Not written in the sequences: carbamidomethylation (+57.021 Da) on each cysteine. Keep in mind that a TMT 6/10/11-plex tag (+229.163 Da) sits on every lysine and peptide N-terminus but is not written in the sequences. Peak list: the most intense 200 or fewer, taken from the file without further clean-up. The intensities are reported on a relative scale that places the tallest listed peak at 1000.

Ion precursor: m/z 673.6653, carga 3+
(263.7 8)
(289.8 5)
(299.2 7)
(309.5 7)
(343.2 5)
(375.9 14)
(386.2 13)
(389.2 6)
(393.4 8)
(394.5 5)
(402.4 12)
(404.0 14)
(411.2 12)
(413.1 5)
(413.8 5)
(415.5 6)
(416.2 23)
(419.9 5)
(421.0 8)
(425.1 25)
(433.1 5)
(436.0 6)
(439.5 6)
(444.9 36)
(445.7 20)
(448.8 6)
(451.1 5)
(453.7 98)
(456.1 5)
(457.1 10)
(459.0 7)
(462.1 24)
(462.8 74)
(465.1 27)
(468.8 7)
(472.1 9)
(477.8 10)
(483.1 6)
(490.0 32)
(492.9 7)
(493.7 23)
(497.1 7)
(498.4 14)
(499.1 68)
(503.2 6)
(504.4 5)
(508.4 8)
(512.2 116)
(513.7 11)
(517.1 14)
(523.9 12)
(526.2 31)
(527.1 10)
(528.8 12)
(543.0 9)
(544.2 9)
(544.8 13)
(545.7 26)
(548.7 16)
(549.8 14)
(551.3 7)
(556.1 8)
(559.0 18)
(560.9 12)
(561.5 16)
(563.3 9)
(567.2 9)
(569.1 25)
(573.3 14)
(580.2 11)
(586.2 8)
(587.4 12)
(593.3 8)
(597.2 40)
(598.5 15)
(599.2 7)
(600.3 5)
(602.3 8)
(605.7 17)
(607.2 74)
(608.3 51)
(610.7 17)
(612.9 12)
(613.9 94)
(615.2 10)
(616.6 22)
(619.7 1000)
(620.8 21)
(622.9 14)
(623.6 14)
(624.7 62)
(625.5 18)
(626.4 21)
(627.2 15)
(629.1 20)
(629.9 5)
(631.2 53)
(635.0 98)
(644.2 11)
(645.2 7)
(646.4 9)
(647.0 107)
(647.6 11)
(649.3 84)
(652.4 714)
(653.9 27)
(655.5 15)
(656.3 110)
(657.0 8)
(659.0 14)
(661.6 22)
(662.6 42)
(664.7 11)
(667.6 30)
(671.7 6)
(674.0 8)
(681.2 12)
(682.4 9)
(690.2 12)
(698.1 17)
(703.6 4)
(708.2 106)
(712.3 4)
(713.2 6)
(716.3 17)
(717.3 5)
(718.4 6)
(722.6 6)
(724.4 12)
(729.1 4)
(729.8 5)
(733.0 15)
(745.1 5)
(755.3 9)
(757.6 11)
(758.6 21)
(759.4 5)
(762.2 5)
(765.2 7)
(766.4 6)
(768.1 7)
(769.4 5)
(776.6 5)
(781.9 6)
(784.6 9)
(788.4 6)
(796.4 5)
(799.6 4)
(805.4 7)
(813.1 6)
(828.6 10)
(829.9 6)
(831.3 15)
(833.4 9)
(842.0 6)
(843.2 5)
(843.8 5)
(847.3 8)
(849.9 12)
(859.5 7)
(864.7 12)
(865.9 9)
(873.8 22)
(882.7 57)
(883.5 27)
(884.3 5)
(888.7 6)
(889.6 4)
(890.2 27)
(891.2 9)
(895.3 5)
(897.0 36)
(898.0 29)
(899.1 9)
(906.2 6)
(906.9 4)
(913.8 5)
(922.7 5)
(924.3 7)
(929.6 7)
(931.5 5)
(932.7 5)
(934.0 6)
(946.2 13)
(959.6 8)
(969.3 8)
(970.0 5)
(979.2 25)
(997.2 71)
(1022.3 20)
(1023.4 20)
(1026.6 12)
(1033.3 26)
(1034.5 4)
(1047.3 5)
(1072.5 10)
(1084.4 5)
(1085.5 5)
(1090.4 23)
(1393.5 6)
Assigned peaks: 416.2 [b6-H3PO4++], 444.9 [b7-H3PO4++], 490.0 [y4], 526.2 [b3-H3PO4], 527.1 [b3-H3PO4 isotope], 545.7 [y10++], 597.2 [b4-H3PO4], 613.9 [y11++], 656.3 [b10++], 708.2 [y6], 873.8 [b15-H3PO4++], 1033.3 [y9], 1034.5 [y9 isotope], 1090.4 [y10]
Call: RAS(ph)APHGPLDM(ox)APFAR (99%)
Formula: C82[13C]4H137N25[15N]O26PS; Cleavages seen: 5 of 15; Source protein: Sesquipedalian-1 (PHETA1, Q8N4B1); Residues: 211-226; Organism: Homo sapiens; Residues the ladder does not order: R1-P5, P8-D10, M11-A12, P13-R16

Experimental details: Species of origin: Homo sapiens. Recorded for this sample: material: liver biopsy; clinical group: chronic hepatitis C virus infection; treatment: before and after direct-acting antiviral therapy mixed in TMT plex. The peptides were measured on Orbitrap Fusion. Fragments were measured at unit resolution, so match them within 0.5 m/z.